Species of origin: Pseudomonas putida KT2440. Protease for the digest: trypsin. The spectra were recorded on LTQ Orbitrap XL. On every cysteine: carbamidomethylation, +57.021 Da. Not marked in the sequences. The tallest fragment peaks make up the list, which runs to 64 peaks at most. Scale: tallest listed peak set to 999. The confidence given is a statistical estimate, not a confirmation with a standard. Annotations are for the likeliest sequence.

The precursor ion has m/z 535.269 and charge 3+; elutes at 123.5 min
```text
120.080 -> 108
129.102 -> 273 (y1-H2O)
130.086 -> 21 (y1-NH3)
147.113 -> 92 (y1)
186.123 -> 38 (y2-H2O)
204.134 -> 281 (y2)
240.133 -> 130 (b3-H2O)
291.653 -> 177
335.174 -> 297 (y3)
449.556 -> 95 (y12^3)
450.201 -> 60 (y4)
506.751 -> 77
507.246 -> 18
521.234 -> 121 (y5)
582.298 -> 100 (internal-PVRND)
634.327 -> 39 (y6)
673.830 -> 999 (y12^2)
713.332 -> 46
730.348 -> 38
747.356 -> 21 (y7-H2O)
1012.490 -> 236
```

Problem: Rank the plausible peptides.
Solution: GSIPVRNDMLADMGK, confident, 99%